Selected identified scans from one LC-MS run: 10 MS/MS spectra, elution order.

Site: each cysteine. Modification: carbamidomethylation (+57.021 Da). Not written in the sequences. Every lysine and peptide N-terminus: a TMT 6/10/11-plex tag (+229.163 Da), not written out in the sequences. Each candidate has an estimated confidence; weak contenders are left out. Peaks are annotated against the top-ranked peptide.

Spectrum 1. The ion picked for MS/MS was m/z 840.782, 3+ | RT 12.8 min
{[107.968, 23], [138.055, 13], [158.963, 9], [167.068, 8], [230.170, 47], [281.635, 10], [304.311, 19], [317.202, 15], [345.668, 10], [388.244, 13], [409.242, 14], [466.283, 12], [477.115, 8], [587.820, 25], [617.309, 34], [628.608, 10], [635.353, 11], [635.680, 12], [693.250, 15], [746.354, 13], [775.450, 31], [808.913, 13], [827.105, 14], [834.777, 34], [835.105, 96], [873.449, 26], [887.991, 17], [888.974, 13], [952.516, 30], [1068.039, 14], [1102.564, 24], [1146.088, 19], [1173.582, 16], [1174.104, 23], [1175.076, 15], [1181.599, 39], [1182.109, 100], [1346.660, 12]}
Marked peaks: 775.450 y6, 466.283 y7++, 587.820 y9++, 887.991 y12++, 952.516 y13++, 1102.564 y17++, 317.202 b1, 388.244 b2, 617.309 b5, 746.354 b6, 873.449 b12++, 834.777 precursor-H2O+++, 835.105 precursor-NH3+++, 230.170 intact tag
ID: SAGGDENKENERPSAGSK 0.90
Share of listed intensity explained: 49%
Protein: Signal recognition particle subunit SRP68 (Srp68, A0A8I6G2B2)

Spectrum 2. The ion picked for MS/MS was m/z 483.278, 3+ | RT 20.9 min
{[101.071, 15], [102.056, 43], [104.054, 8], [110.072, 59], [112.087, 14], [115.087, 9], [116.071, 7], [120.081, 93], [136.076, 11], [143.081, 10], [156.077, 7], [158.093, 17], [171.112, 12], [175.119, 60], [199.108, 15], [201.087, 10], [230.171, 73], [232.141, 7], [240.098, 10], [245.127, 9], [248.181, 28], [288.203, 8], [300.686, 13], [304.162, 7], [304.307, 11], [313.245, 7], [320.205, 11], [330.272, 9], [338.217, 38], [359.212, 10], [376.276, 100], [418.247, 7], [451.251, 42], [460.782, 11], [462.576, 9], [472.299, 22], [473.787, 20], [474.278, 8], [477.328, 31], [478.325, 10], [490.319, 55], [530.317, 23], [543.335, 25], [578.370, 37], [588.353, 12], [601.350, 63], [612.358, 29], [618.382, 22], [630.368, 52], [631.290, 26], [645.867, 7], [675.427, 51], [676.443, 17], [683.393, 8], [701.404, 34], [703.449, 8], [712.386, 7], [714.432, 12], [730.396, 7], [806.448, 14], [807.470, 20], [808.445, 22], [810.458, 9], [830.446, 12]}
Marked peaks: 376.276 y1, 490.319 y2, 618.382 y3, 359.212 b1, 472.299 b2, 543.335 b3, 630.368 b4, 701.404 b5, 830.446 b6, 601.350 y3-NH3, 730.396 y4-NH3, 612.358 b4-H2O, 683.393 b5-H2O, 101.071 Q immonium, 102.056 E immonium, 230.171 intact tag
ID: ELASAEQNK 0.99
Share of listed intensity explained: 39%
Protein: DNA repair protein RAD50 (Rad50, Q9JIL8)

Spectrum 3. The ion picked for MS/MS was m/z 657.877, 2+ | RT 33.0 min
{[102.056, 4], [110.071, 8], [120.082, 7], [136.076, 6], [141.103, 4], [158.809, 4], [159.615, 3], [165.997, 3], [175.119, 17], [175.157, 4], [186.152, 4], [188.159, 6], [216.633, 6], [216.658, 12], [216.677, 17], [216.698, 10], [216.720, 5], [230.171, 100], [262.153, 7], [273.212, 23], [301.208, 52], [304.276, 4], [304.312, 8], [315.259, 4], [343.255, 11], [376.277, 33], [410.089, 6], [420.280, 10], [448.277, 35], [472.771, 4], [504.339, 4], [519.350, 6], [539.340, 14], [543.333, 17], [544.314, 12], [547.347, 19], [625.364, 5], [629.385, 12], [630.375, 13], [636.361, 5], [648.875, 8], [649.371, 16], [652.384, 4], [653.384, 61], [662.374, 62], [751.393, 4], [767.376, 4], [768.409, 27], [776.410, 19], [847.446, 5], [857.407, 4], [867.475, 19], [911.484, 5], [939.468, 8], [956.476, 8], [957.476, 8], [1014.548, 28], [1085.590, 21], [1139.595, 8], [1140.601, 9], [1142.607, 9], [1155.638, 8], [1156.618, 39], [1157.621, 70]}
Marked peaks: 376.277 y1, 539.340 y2, 653.384 y3, 768.409 y4, 867.475 y5, 1014.548 y6, 301.208 b1, 448.277 b2, 547.347 b3, 662.374 b4, 776.410 b5, 636.361 y3-NH3, 751.393 y4-NH3, 273.212 a1, 420.280 a2, 519.350 a3, 648.875 precursor-H2O++, 649.371 precursor-NH3++, 120.082 F immonium, 136.076 Y immonium, 230.171 intact tag
ID: AFVDNYK 0.99
Share of listed intensity explained: 56%
Protein: Active breakpoint cluster region-related protein (Abr, A0A0G2JTR4)

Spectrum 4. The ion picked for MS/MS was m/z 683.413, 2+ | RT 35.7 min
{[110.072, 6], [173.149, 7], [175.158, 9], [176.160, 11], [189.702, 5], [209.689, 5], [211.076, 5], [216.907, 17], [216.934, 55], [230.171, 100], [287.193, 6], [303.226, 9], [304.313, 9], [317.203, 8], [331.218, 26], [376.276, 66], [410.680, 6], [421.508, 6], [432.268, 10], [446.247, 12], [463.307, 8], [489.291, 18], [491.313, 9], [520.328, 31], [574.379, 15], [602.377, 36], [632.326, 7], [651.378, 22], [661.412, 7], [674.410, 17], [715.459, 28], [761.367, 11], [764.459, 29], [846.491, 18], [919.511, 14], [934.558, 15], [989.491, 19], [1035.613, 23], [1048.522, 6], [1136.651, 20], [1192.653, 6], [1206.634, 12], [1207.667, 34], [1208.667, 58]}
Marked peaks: 376.276 y1, 463.307 y2, 520.328 y3, 651.378 y4, 764.459 y5, 934.558 y7, 1035.613 y8, 331.218 b1, 432.268 b2, 489.291 b3, 602.377 b4, 715.459 b5, 846.491 b6, 303.226 a1, 574.379 a4, 674.410 precursor-H2O++, 230.171 intact tag
ID: TTGILMGSK 0.99
Share of listed intensity explained: 56%

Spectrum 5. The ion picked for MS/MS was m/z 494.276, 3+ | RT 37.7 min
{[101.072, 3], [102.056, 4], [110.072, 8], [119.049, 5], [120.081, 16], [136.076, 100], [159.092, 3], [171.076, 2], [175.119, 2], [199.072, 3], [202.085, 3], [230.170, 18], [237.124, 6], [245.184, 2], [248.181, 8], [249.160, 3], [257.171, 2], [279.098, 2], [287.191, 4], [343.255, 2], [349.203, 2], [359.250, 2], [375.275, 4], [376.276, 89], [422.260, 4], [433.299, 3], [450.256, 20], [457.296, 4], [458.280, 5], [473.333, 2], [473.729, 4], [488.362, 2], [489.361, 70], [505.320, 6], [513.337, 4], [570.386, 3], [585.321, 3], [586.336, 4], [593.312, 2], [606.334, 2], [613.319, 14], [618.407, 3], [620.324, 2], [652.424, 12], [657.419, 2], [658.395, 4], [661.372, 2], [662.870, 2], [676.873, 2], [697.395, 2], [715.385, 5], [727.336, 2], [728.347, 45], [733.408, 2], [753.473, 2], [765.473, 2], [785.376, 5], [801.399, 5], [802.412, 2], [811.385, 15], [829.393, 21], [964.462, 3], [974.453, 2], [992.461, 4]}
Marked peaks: 376.276 y1, 489.361 y2, 245.184 y2++, 652.424 y3, 753.473 y4, 287.191 b1, 450.256 b2, 613.319 b3, 728.347 b4, 829.393 b5, 992.461 b6, 359.250 y1-NH3, 811.385 b5-H2O, 974.453 b6-H2O, 422.260 a2, 585.321 a3, 801.399 a5, 964.462 a6, 279.098 int YD, 136.076 Y immonium, 230.170 intact tag
ID: GYYDTYLK 0.99
Share of listed intensity explained: 74%
Protein: 5-formyltetrahydrofolate cyclo-ligase (Mthfs, A0ABK0LXC0)

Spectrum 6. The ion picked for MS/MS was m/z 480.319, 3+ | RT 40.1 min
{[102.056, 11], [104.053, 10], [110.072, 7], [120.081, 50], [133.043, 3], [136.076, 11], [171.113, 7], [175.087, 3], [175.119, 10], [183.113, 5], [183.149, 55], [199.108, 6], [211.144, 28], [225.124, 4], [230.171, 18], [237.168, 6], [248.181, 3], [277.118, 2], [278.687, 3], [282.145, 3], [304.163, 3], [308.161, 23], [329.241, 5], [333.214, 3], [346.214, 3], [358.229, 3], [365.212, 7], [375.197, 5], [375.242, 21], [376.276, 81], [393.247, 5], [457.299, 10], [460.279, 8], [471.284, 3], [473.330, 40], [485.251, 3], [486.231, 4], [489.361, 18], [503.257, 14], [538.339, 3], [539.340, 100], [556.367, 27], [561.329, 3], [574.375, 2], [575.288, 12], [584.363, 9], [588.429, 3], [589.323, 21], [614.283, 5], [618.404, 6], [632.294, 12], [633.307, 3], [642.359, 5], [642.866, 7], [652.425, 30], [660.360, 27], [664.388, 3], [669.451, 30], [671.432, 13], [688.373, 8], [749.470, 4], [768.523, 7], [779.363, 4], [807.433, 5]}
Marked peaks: 376.276 y1, 473.330 y2, 237.168 y2++, 574.375 y3, 671.432 y4, 358.229 b1, 457.299 b2, 556.367 b3, 669.451 b4, 768.523 b5, 278.687 y3-H2O++, 539.340 b3-NH3, 652.425 b4-NH3, 171.113 int PT-CO, 199.108 int PT, 230.171 intact tag
ID: QVVIVPTPK 0.99
Share of listed intensity explained: 45%
Looks chimeric with: VMEAFEQAER (3+), giving 175.119 y1, 304.163 y2, 375.197 y3, 460.279 b2, 503.257 y4, 589.323 b3, 660.360 b4, 807.433 b5

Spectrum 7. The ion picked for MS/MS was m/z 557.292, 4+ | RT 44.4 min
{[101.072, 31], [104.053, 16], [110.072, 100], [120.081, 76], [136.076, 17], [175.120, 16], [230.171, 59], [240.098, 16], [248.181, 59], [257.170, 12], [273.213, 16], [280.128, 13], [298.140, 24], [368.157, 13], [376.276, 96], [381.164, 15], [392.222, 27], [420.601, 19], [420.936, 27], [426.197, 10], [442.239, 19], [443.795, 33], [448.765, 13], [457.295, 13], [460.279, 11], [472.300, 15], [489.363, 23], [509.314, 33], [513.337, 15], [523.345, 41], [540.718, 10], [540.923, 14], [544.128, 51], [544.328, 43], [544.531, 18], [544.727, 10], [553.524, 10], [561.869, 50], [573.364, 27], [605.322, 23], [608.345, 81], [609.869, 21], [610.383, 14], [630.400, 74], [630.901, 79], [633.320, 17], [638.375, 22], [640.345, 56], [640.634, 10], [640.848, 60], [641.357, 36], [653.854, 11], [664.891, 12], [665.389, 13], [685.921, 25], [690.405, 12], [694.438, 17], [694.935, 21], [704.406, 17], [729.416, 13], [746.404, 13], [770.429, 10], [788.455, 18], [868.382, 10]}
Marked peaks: 376.276 y1, 513.337 y2, 257.170 y2++, 460.279 b2, 573.364 b3, 704.406 b4, 104.053 M immonium, 110.072 H immonium, 136.076 Y immonium, 230.171 intact tag
ID: VMLMASPSM(+15.99)EDLYHK 0.85; else VMLM(+15.99)ASPSMEDLYHK 0.05
Share of listed intensity explained: 21%

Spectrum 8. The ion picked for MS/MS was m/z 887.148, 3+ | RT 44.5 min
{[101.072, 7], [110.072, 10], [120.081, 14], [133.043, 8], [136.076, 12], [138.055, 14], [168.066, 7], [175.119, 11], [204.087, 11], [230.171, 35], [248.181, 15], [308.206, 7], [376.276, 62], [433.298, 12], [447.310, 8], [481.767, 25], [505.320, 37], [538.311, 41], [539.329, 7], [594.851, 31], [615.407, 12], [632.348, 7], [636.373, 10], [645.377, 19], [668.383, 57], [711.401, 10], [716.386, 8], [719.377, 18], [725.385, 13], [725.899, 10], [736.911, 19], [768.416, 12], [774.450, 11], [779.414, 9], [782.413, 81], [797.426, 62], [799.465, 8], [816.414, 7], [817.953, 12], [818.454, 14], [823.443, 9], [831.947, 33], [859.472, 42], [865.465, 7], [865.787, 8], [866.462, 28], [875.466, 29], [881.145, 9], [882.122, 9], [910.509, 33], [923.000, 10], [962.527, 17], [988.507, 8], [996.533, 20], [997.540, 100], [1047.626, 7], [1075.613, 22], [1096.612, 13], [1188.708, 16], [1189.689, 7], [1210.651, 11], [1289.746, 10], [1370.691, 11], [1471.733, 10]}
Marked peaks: 376.276 y1, 505.320 y2, 668.383 y3, 797.426 y4, 910.509 y5, 997.540 y6, 1096.612 y7, 1210.651 y8, 1370.691 y9, 1471.733 y10, 799.465 b5, 962.527 b6, 481.767 b6++, 1075.613 b7, 538.311 b7++, 1188.708 b8, 594.851 b8++, 1289.746 b9, 645.377 b9++, 725.385 b10++, 782.413 b11++, 831.947 b12++, 875.466 b13++, 996.533 b15++, 779.414 y4-H2O, 711.401 b4-NH3, 636.373 b9-H2O++, 716.386 b10-H2O++, 866.462 b13-H2O++, 923.000 b14-H2O++, 881.145 precursor-H2O+++, 133.043 C(cam) immonium, 136.076 Y immonium, 230.171 intact tag
ID: RVENAYILTCNVSLEYEK 0.99
Share of listed intensity explained: 72%
Protein: T-complex protein 1 subunit zeta (Cct6a, F7ELS2)

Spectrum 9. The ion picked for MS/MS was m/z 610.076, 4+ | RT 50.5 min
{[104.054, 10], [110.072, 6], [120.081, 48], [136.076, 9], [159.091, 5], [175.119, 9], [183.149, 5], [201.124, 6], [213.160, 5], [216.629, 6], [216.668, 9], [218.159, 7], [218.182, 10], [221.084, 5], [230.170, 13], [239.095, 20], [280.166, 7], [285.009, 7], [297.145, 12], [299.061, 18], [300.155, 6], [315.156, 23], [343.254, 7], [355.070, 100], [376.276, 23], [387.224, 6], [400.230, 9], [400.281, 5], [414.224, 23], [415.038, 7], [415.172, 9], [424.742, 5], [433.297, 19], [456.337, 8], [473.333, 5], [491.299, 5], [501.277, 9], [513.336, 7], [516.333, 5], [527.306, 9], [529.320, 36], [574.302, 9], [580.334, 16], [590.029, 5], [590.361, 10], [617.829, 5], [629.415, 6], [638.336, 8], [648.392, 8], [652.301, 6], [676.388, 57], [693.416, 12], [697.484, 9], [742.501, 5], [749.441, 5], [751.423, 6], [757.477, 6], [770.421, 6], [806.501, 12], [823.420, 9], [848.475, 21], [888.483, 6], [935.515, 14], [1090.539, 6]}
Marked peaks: 175.119 y1, 400.230 y3, 501.277 y4, 638.336 y5, 751.423 y6, 848.475 y7, 424.742 y7++, 935.515 y8, 617.829 y11++, 400.281 b2, 529.320 b3, 676.388 b4, 1090.539 b8, 648.392 a4, 300.155 int ADL, 104.054 M immonium, 110.072 H immonium, 120.081 F immonium, 230.170 intact tag
ID: GIEFPMADLDALSPIHTPQR 0.99
Share of listed intensity explained: 35%
Protein: Target of myb1 like 2 membrane trafficking protein (Tom1l2, A0A8I5ZP70)

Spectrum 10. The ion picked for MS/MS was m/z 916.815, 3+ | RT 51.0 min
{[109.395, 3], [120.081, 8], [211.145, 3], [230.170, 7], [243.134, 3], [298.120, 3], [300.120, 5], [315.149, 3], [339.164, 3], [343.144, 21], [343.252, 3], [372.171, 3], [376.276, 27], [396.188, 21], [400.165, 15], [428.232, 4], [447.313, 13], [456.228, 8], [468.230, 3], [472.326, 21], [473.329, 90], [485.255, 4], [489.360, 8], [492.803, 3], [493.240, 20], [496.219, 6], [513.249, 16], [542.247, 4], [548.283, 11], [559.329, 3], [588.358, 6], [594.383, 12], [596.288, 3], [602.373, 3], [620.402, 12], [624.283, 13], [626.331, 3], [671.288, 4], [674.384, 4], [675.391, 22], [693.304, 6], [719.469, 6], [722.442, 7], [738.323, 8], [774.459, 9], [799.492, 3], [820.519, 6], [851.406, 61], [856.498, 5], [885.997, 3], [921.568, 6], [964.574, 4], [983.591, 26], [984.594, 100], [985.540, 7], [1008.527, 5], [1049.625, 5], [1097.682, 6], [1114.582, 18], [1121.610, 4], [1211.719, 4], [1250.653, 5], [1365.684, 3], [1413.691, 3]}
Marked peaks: 376.276 y1, 447.313 y2, 594.383 y3, 722.442 y4, 964.574 y6, 343.252 b1, 559.329 b3, 856.498 b6, 985.540 b7, 1114.582 b8, 1413.691 b11, 120.081 F immonium, 230.170 intact tag
ID: IDTPSLEEPSDLEELEQFAK 0.90
Share of listed intensity explained: 16%
Protein: POU domain, class 2, transcription factor 1 (Pou2f1, P31503)

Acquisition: Biological source: Rattus norvegicus. Digestion: trypsin. Note that the data were acquired on Q Exactive HF with HCD fragmentation.